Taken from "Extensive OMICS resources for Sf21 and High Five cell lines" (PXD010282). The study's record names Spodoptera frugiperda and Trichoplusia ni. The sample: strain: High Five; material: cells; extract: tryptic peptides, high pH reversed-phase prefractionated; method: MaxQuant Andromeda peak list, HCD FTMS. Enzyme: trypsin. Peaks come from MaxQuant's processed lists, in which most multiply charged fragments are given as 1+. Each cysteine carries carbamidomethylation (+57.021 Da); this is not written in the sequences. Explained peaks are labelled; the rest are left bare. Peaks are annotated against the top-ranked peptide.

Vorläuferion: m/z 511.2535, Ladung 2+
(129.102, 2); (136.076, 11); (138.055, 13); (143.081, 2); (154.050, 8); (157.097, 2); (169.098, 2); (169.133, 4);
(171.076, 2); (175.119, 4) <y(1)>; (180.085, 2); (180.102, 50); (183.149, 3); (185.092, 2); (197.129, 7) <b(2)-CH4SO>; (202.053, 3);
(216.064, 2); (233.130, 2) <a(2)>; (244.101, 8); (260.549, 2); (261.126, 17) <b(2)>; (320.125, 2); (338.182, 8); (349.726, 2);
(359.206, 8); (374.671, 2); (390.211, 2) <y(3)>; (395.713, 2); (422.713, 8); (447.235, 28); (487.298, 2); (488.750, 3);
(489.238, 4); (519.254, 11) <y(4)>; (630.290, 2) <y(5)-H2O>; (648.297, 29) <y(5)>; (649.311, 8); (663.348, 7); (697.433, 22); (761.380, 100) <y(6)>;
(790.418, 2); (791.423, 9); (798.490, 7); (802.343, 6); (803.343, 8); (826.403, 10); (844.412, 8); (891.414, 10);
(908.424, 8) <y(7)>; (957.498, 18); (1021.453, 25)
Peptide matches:
* LM(ox)LEENTR (0.99)
Modifications: oxidation on M2 | Formula: C41H72N12O16S | Calculated mass: 1020.4910 Da | Order not fixed by the main ion series: N6-T7